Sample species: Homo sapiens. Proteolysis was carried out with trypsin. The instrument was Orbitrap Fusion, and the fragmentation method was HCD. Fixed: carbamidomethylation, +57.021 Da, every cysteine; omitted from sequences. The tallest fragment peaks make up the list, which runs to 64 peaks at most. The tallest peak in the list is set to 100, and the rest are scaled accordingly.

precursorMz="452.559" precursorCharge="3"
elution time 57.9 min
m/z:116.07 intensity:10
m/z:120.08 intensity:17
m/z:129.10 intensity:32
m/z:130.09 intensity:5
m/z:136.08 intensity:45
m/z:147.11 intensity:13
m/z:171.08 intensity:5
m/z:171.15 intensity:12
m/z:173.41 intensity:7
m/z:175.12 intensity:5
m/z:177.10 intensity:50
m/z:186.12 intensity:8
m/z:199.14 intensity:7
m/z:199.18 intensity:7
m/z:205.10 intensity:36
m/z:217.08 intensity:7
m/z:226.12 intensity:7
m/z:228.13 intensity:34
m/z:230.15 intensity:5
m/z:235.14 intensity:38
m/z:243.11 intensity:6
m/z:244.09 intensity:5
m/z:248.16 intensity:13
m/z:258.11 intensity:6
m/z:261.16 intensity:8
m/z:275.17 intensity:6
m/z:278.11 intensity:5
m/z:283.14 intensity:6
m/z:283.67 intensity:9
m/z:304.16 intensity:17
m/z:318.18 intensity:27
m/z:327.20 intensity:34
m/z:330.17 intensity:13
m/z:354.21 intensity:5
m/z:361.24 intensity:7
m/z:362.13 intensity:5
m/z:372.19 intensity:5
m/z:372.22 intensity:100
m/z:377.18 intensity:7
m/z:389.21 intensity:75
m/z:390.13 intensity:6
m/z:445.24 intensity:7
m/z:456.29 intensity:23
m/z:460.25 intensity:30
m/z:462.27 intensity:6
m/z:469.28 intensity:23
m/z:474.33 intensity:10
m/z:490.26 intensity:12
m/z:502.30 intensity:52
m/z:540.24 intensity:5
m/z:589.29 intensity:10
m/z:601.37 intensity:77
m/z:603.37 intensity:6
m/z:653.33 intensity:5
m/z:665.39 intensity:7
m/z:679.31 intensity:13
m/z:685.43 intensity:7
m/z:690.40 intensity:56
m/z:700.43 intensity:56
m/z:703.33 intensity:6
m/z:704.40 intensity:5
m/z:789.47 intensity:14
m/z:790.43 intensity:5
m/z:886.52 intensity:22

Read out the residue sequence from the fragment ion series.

The precursor's neutral mass is 1354.655 Da, given m/z 452.559 and charge 3+.

y series read C-terminus first; origin at water plus a proton (19.018):
y1 147.11: +128.09 = K
y2 261.16: +114.05 = N
y3 318.18: +57.02 = G
y4 389.21: +71.03 = A
y5 460.25: +71.04 = A
y6 589.29: +129.04 = E
y7 703.33: +114.04 = N
The gap from the last y ion to the whole peptide (MH+) is 652.33, which corresponds to an unread stretch

b ladder from the N-terminus, baseline proton = 1.007:
b2 228.13: +227.12 = a gap that could be A + R, or L/I + N, or Q + V
b3 327.20: +99.07 = V
b4 490.26: +163.06 = Y
b5 653.33: +163.07 = Y

These singly charged ions give only part of the sequence: (227.12 Da)VYYNEAAGNK.

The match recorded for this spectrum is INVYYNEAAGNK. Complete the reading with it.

Gap 227.12 -> IN (227.127)
Calculated mass 1354.652 Da; observed 1354.655 Da.

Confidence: 99%
Assignments: 129.10 -> y1-H2O+, 130.09 -> y1-NH3+, 136.08 -> imm(Y), 147.11 -> y1+, 228.13 -> b2+, 243.11 -> internal AGN, 261.16 -> y2+, 318.18 -> y3+, 327.20 -> b3+, 372.19 -> y4-NH3+, 377.18 -> internal NVY, 389.21 -> y4+, 460.25 -> y5+, 462.27 -> a4+, 490.26 -> b4+, 540.24 -> internal NVYY, 589.29 -> y6+, 653.33 -> b5+, 703.33 -> y7+